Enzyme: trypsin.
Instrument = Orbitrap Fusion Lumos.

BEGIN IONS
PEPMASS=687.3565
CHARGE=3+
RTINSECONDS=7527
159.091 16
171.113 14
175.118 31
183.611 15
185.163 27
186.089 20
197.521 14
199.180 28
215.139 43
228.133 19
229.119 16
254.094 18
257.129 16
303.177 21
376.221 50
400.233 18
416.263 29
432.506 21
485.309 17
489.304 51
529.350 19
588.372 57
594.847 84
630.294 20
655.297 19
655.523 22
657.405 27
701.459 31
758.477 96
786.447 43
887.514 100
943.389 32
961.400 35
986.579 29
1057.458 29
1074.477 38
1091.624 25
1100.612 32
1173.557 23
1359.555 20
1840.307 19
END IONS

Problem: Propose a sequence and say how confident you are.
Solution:
  LGGTIDDC[Carbamidomethyl]ELVEGLVLTQK: very strong, 99%

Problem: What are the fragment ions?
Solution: 171.113 is b(2), 215.139 is internal-TI, 228.133 is b(3), 229.119 is internal-ID, 376.221 is y(3), 489.304 is y(4), 588.372 is y(5), 701.459 is y(6), 758.477 is y(7), 887.514 is y(8), 943.389 is b(9)-H2O, 961.400 is b(9), 986.579 is y(9), 1074.477 is b(10), 1173.557 is b(11)

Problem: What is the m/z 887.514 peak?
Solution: The signal at m/z 887.514 is annotated y(8): the last 8 residues (EGLVLTQK), charge 1+.

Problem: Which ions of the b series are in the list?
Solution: b2, b3, b9, b10 and b11.

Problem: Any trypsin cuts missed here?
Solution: Zero missed sites.